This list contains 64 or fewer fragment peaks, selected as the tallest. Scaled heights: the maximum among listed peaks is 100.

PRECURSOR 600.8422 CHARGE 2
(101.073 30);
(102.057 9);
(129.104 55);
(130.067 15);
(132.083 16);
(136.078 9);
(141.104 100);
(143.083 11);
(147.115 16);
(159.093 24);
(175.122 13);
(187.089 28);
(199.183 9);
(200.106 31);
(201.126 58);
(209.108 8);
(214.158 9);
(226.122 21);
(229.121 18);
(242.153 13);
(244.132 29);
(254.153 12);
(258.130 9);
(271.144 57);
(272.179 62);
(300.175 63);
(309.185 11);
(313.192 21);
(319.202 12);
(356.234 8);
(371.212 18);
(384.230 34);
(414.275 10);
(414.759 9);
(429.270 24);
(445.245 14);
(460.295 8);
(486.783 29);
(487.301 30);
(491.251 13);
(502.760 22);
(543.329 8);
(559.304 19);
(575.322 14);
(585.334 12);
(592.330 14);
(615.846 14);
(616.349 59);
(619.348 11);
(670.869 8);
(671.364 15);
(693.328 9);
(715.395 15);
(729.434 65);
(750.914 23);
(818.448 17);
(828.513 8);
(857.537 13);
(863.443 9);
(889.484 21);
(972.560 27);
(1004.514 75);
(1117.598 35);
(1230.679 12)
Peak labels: y(6)+ (729.434), y(5)+ (616.349), a(2)+ (201.126), Imm-Q (101.073), y(4)+ (487.301), y(8)++ (486.783), y(8)+ (972.560), y(7)++ (429.270), internal-AQI (313.192), b(2)+ (229.121), parent-NH3++ (592.330), y(7)+ (857.537), y(1)+ (175.122), b(5)+ (585.334), Imm-E (102.057), y(9)++ (543.329)
What it could be:
* DIDKLEAQIR, 99%
Theoretical neutral mass: 1199.6510 Da; Precursor error: +15.7 ppm; Share of listed intensity explained: 29%; Bonds covered: 7 of 9; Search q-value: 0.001; Neutral mass: 1199.670 Da; Order not fixed by the main ion series: A7-I9

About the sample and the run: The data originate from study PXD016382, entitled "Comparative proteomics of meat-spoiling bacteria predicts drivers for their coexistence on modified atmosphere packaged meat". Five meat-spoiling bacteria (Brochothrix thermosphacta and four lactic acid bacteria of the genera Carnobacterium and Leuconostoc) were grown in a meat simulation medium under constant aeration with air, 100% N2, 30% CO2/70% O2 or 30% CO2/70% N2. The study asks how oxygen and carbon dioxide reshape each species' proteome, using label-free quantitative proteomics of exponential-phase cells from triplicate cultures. The sample: material: bacterial cells; medium: meat simulation medium; time: exponential growth phase. The digest was prepared with trypsin. These are HCD spectra acquired on Q Exactive HF-X.